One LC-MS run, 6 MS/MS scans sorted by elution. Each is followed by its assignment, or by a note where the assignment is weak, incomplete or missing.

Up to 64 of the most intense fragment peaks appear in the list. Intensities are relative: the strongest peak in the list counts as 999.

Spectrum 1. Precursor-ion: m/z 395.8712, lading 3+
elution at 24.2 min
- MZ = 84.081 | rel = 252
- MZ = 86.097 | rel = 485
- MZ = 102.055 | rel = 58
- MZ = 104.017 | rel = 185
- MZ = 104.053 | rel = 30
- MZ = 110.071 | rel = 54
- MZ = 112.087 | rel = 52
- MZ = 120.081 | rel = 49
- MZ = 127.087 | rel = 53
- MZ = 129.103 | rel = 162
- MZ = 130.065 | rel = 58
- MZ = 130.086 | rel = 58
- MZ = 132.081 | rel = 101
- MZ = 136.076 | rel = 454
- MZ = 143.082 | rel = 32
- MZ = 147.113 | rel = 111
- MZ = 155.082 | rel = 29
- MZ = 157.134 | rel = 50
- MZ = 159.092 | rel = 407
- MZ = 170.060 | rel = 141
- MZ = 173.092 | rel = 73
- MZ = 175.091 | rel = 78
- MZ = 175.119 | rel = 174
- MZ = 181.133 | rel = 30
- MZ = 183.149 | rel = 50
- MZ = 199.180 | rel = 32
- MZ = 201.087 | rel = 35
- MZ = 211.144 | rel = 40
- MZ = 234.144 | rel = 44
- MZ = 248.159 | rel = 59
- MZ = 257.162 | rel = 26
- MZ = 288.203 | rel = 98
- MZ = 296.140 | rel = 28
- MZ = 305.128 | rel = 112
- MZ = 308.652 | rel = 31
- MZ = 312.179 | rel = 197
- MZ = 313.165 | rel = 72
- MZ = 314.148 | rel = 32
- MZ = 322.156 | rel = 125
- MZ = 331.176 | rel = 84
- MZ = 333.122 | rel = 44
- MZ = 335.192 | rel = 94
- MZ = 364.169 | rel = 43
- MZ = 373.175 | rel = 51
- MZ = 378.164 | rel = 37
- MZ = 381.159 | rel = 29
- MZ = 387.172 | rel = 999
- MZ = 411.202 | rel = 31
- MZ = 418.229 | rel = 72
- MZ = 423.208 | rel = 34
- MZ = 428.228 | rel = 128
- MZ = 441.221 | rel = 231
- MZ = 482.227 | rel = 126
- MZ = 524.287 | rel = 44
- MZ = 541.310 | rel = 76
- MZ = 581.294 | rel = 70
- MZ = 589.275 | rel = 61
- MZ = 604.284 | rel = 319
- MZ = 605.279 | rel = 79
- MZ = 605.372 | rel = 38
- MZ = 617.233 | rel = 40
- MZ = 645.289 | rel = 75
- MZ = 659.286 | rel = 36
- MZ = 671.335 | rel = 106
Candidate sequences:
1) KW(+15.99)PLYM(+15.99)STK: medium, 75%
2) something unlisted: very low, 25%
Marked peaks:
86.097 → imm. L/I
136.076 → imm. Y
159.092 → y3-H2O 2+
84.081 → imm. K-NH3
129.103 → y1-H2O
428.228 → b3
482.227 → y4
147.113 → y1
335.192 → y3
331.176 → b2
541.310 → b4
645.289 → y5
313.165 → b2-H2O
418.229 → y4-CH4SO
581.294 → y5-CH4SO
248.159 → y2
130.086 → y1-NH3
524.287 → b4-NH3
314.148 → b2-NH3
411.202 → b3-NH3
104.053 → imm. M

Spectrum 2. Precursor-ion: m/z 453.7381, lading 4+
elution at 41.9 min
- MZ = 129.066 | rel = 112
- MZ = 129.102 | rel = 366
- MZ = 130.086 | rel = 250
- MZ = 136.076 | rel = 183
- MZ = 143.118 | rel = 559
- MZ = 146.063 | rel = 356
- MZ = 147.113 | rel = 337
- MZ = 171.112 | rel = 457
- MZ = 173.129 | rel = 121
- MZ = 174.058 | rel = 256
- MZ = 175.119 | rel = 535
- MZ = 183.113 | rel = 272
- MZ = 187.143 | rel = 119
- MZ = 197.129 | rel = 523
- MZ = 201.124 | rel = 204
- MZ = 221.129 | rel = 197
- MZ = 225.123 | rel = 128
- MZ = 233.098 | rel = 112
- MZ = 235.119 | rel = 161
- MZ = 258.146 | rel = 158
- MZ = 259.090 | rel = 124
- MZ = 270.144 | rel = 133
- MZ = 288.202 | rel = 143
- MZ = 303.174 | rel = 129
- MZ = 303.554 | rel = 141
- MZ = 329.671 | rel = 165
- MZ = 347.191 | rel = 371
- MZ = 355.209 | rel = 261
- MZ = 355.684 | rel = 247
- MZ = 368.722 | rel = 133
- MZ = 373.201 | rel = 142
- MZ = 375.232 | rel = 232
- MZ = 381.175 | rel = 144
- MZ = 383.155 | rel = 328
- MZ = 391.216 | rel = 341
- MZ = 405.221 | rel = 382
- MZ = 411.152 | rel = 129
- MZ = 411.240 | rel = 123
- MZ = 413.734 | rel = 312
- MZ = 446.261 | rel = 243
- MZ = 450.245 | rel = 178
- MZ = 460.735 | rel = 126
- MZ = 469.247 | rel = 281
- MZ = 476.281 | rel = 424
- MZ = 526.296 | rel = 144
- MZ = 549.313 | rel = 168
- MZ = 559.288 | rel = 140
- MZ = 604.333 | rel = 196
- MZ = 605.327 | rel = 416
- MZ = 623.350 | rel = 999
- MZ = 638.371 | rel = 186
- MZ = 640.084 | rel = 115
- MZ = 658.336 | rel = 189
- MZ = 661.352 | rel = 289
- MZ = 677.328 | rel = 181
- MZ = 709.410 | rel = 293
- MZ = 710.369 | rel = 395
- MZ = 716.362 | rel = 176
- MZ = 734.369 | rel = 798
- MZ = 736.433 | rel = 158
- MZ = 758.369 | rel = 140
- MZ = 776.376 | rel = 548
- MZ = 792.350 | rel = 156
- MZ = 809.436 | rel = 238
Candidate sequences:
1) KAHLMEVQVN(+0.98)GGTVAEK: fairly high, 90%
Error: -0.8 ppm
Marked peaks:
776.376 → y8
710.369 → b6
405.221 → b7 2+
347.191 → y3
129.102 → y1-H2O
147.113 → y1
661.352 → y7
469.247 → b8 2+
183.113 → b2-NH3
130.086 → y1-NH3
355.684 → b6 2+
446.261 → y4
809.436 → b7
604.333 → y6
258.146 → y2-H2O
758.369 → y8-H2O
460.735 → b8-NH3 2+

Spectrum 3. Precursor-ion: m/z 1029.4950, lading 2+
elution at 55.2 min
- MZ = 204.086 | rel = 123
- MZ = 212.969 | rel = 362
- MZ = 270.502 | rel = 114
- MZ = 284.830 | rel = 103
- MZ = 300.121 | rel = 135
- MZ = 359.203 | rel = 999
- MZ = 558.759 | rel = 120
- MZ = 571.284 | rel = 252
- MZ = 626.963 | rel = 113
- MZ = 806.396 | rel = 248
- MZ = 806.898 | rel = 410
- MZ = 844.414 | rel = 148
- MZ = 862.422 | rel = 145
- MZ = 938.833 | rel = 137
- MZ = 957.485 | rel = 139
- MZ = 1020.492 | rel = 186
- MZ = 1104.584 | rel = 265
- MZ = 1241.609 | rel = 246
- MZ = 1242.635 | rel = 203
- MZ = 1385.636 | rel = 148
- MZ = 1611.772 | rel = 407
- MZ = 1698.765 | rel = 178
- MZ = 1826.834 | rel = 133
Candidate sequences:
1) DTTQPC(+71.04)VHFLTATPDPSR isolated at M+1: fairly high, 90%
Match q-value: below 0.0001
Marked peaks:
359.203 → y3
806.898 → y14 2+ 13C
1611.772 → y14
1104.584 → y10
571.284 → y5
806.396 → y14 2+
1241.609 → y11
1020.492 → precursor-NH3 2+
1698.765 → b15
844.414 → y8
1385.636 → b12
957.485 → y9
300.121 → b3-H2O

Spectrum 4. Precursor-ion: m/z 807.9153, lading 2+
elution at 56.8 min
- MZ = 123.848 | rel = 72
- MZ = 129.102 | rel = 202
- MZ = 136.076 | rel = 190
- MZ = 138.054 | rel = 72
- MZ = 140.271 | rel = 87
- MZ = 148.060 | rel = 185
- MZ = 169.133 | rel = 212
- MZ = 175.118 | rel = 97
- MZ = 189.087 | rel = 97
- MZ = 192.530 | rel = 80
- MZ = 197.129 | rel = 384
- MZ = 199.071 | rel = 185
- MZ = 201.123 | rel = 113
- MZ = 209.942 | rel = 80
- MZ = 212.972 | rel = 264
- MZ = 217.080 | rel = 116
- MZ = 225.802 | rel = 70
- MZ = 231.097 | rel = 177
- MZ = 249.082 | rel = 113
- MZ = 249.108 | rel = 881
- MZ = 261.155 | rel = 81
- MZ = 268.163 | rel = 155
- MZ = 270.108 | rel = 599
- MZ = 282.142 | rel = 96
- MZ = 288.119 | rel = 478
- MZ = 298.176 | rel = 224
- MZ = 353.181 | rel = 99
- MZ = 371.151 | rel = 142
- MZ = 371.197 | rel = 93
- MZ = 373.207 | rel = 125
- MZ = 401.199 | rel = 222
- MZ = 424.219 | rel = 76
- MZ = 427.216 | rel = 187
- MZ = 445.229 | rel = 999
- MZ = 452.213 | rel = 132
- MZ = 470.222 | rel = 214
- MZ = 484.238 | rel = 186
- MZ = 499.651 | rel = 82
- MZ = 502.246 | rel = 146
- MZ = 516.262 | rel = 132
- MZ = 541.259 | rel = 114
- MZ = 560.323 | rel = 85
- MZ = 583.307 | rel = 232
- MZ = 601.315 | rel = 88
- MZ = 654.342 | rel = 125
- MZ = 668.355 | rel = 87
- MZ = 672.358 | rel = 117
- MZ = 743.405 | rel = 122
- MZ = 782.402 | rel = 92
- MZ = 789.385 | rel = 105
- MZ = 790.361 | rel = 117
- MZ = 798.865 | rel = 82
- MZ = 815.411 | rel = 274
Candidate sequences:
1) DTAITVAQPTTAPVTE: high, 99%
Error: +0.8 ppm
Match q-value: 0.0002
Peptide ends: one end was not made by the enzyme
Marked peaks:
445.229 → y4
249.108 → y2
270.108 → b3-H2O
288.119 → b3
197.129 → internal-PV
815.411 → y8
583.307 → b6-H2O
298.176 → internal-PVT
401.199 → b4
169.133 → internal-PV-CO
427.216 → y4-H2O
484.238 → b5-H2O
148.060 → y1
199.071 → b2-H2O
231.097 → y2-H2O
268.163 → internal-APV
502.246 → b5
516.262 → y5
654.342 → b7-H2O
373.207 → a4
672.358 → b7
217.080 → b2
201.123 → internal-TV
189.087 → a2
782.402 → b8-H2O
601.315 → b6

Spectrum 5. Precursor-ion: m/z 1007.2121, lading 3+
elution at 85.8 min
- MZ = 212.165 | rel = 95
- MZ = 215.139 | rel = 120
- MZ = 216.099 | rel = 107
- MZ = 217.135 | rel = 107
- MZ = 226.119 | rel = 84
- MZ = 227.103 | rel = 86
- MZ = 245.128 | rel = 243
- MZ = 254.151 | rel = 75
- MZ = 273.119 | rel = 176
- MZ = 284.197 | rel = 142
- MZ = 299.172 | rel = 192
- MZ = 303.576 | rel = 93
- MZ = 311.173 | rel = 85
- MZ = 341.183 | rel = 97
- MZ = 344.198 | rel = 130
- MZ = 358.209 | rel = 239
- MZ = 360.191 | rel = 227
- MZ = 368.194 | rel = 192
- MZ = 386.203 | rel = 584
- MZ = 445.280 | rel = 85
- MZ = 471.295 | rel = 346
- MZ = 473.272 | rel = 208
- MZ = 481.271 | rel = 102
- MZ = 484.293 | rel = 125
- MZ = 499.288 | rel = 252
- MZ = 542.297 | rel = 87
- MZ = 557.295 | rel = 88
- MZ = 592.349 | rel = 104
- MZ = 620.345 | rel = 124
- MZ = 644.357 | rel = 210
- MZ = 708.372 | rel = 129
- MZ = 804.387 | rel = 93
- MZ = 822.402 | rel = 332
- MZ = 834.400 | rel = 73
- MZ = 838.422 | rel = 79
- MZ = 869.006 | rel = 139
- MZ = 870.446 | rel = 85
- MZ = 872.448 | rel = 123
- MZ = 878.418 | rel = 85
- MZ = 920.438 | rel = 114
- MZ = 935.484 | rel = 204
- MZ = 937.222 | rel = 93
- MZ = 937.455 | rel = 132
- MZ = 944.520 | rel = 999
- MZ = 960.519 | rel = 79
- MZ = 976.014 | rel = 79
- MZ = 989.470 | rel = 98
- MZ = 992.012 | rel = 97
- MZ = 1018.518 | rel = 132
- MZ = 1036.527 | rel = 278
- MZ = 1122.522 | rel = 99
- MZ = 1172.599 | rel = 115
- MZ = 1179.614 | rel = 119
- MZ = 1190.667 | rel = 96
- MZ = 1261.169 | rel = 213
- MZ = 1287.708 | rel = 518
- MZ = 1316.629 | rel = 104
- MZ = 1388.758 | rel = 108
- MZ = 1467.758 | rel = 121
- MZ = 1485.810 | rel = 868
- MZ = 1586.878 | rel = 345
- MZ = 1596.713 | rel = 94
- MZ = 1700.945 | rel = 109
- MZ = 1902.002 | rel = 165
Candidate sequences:
1) ISQGIPVYLFSDITPTPFVPYTVSHLK: fairly high, 90%
Error: +1.3 ppm
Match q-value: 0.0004
Peptide ends: one end was not made by the enzyme
Marked peaks:
944.520 → y8
1485.810 → y13
386.203 → b4
1287.708 → y11
471.295 → a5
499.288 → b5
245.128 → internal-PF
358.209 → a4
360.191 → internal-PVY
1261.169 → y22 2+
644.357 → y11 2+
473.272 → internal-IPVY
299.172 → internal-QGI
368.194 → b4-H2O
273.119 → internal-SQG
1902.002 → y17
344.198 → internal-PFV
484.293 → y4
620.345 → internal-PVYLF
215.139 → internal-IT
1388.758 → y12
217.135 → internal-PF-CO
216.099 → internal-SQ
1190.667 → y10
542.297 → internal-PTPFV
311.173 → b3-H2O

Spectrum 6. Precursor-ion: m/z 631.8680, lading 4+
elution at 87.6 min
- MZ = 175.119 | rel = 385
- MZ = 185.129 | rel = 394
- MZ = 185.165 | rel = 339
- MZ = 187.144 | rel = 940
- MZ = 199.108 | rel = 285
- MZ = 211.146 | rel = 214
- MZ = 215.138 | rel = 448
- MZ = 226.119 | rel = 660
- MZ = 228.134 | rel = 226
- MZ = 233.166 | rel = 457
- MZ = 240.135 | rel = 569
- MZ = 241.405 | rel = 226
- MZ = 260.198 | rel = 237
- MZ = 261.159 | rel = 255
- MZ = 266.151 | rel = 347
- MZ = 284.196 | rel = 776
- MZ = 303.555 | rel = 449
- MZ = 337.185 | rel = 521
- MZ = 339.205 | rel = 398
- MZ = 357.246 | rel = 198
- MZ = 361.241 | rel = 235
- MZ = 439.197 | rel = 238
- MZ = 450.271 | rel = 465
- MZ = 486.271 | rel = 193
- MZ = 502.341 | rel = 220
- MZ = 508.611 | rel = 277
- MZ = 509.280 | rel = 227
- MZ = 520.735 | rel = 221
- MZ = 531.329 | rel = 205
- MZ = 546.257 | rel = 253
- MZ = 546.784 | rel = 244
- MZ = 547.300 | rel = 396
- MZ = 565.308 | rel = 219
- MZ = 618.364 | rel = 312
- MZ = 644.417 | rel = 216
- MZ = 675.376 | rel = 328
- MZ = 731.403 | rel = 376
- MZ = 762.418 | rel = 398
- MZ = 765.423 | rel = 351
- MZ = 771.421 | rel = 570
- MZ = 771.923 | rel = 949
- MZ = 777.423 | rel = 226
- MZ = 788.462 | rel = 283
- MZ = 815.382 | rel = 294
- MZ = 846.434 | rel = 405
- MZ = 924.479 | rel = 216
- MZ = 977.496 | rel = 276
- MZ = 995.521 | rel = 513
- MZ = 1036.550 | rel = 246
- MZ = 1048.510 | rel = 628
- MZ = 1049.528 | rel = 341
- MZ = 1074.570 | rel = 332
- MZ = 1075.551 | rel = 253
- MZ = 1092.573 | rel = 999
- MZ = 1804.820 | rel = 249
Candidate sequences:
1) GLLVFLPQLPPAALPTEFAWTIK isolated at M+2: fairly high, 90%
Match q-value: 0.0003
Marked peaks:
1092.573 → y9
771.923 → y14 2+ 13C
284.196 → b3
771.421 → y14 2+
240.135 → internal-PAA
337.185 → internal-PPAA
995.521 → y8
450.271 → internal-PPAAL
339.205 → internal-LPQ
762.418 → y14-H2O 2+
765.423 → y6
266.151 → internal-PPA
1074.570 → y9-H2O
618.364 → y5
977.496 → y8-H2O
546.257 → internal-PTEFA
1075.551 → y9-NH3
546.784 → y9 2+
260.198 → y2
361.241 → y3
486.271 → internal-FLPQ

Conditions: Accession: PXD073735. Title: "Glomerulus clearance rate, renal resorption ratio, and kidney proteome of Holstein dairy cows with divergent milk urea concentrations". Taxonomy: Bos taurus. Experimental condition: strain: German Holstein; material: kidney cortex and medulla; medium: total mixed ration, 15% crude protein. Peptides were produced with trypsin as the protease. Acquired on Q Exactive HF.